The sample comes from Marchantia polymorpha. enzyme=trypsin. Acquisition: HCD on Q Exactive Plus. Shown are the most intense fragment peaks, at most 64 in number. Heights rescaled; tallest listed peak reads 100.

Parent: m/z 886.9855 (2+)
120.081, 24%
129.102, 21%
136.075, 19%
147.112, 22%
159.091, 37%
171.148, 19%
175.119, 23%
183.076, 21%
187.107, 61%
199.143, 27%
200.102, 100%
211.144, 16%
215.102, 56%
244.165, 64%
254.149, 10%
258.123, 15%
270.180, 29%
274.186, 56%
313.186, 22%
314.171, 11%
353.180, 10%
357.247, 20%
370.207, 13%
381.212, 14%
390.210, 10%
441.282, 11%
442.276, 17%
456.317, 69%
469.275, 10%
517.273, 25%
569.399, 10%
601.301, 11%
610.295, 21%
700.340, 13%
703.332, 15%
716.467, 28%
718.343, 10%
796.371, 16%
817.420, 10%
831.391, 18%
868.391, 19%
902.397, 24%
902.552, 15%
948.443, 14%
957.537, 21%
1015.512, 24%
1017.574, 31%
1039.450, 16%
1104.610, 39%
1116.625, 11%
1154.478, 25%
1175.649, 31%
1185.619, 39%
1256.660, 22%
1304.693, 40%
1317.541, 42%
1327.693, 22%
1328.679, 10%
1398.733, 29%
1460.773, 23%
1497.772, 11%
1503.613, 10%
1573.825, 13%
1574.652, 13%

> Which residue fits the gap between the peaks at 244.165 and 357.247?
The match is leucine or isoleucine (L/I): gap 113.082, residue mass 113.084.

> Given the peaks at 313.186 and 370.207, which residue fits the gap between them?
A residue mass of 57.021, that of glycine (G), matches the observed gap of 57.021.

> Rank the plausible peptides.
AQLGVEAFADALMVIPK
Chance of being right: 98%

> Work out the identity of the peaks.
147.112 y1; 244.165 y2; 357.247 y3; 456.317 y4; 957.537 y9; 1104.610 y10; 1175.649 y11; 1304.693 y12; 1460.773 y14; 200.102 b2; 313.186 b3; 370.207 b4; 469.275 b5; 129.102 y1-H2O; 183.076 b2-NH3; 353.180 b4-NH3; 441.282 a5; 270.180 int(LGV); 120.081 immonium F

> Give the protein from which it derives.
T-complex protein 1 subunit zeta (AXG93_777s1070, A0A176VNV5), residues 505 to 521.